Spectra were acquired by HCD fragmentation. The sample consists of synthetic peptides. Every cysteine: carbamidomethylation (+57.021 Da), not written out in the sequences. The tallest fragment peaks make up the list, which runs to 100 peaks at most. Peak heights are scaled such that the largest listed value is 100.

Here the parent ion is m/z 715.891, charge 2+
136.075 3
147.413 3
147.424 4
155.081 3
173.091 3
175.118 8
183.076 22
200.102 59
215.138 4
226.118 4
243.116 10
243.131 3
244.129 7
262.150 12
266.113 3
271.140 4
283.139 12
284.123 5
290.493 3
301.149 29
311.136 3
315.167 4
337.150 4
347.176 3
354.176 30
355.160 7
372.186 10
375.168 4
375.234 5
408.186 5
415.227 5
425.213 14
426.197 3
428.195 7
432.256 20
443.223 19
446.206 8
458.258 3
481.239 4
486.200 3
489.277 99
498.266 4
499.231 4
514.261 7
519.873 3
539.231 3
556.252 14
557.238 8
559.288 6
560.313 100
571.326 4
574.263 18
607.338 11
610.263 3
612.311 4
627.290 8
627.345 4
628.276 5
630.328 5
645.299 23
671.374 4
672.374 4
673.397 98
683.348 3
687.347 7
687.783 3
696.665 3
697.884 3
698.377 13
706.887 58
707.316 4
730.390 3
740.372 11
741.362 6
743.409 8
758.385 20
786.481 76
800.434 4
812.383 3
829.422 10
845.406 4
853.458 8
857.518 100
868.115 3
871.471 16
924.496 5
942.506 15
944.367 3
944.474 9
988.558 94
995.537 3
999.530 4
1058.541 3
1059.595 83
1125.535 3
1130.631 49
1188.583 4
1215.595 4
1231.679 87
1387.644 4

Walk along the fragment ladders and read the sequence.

Neutral mass 1429.767 Da (precursor m/z 715.891, 2+).

In the y series, reading runs from the C-terminus and begins at water plus a proton (19.018):
y1 175.118: +156.100 = R
y2 262.150: +87.032 = S
y3 375.234: +113.084 = L/I
y4 432.256: +57.022 = G
y5 489.277: +57.021 = G
y6 560.313: +71.036 = A
y7 673.397: +113.084 = L/I
y8 786.481: +113.084 = L/I
y9 857.518: +71.037 = A
y10 988.558: +131.040 = M
y11 1059.595: +71.037 = A
y12 1130.631: +71.036 = A
y13 1231.679: +101.048 = T
Interval from the last y ion to the full peptide (MH+): 199.10 = tentatively A + Q, order unknown

b ladder as read from the N-terminus, with a proton (1.007) as the base:
b2 200.102: +199.095 = tentatively A + Q, order unknown
b3 301.149: +101.047 = T
b4 372.186: +71.037 = A
b5 443.223: +71.037 = A
b6 574.263: +131.040 = M
b7 645.299: +71.036 = A
b8 758.385: +113.086 = L/I
b9 871.471: +113.086 = L/I
b10 942.506: +71.035 = A
b11 999.530: +57.024 = G

Reading, N- to C-terminus: [gap 199.095]TAAMALLAGGLSR (unresolved stretches are given as masses). Leu and Ile weigh the same, so both are written L.

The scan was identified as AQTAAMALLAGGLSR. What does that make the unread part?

The gap of 199.095 is AQ, calculated 199.096.
The peptide's calculated mass is 1429.771 Da.

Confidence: highly likely, 95%
Peak identities: 175.118: y_1 | 262.150: y_2 | 375.234: y_3 | 432.256: y_4 | 489.277: y_5 | 560.313: y_6 | 673.397: y_7 | 786.481: y_8 | 857.518: y_9 | 988.558: y_10 | 1059.595: y_11 | 1130.631: y_12 | 1231.679: y_13 | 200.102: b_2 | 301.149: b_3 | 372.186: b_4 | 443.223: b_5 | 574.263: b_6 | 645.299: b_7 | 758.385: b_8 | 871.471: b_9 | 942.506: b_10 | 999.530: b_11 | 415.227: y_4-NH3 | 607.338: y_13-H2O²⁺ | 183.076: b_2-NH3 | 283.139: b_3-H2O | 284.123: b_3-NH3 | 354.176: b_4-H2O | 355.160: b_4-NH3 | 425.213: b_5-H2O | 426.197: b_5-NH3 | 556.252: b_6-H2O | 557.238: b_6-NH3 | 627.290: b_7-H2O | 628.276: b_7-NH3 | 740.372: b_8-H2O | 741.362: b_8-NH3 | 853.458: b_9-H2O | 924.496: b_10-H2O | 730.390: a_8 | 706.887: parent-H2O²⁺ | 155.081: int. TA-H2O | 173.091: int. TA | 226.118: int. TAA-H2O | 244.129: int. TAA | 315.167: int. GGLS | 375.168: int. TAAM